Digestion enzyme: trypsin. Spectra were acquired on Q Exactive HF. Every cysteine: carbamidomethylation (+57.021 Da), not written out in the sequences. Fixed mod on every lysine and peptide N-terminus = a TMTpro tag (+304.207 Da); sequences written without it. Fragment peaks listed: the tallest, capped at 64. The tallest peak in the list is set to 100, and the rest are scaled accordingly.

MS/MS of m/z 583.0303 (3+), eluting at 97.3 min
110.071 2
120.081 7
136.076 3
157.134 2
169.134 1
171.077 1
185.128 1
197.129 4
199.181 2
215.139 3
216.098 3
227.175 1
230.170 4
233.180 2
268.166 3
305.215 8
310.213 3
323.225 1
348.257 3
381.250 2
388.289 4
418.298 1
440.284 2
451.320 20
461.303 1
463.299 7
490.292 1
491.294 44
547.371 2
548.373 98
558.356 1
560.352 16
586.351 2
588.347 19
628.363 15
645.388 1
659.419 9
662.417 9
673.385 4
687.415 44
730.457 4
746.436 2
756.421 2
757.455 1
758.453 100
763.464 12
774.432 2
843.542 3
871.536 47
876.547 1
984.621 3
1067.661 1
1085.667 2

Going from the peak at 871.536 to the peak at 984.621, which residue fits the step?
It works out to 113.085, which fits leucine or isoleucine (L/I) (residue mass 113.084).

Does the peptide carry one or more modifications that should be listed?
The answer is no.

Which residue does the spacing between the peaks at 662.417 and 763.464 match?
Measured gap 101.047 versus residue mass 101.048: a match to threonine (T).

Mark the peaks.
451.320,y1
548.373,y2
662.417,y3
763.464,y4
876.547,y5
491.294,b1
588.347,b2
687.415,b3
758.453,b4
871.536,b5
984.621,b6
1085.667,b7
645.388,y3-NH3
746.436,y4-NH3
1067.661,b7-H2O
463.299,a1
560.352,a2
659.419,a3
730.457,a4
843.542,a5
157.134,AL-CO internal
169.134,PV-CO internal
185.128,AL internal
197.129,PV internal
199.181,LI-CO internal
215.139,IT internal
216.098,TN internal
227.175,LI internal
268.166,PVA internal
381.250,PVAL internal
305.215,whole tag

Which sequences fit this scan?
WPVALITNPK
ID confidence: 0.99
Also possible: -

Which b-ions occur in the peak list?
b1, b2, b3, b4, b5, b6 and b7.

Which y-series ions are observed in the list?
y1, y2, y3, y4 and y5.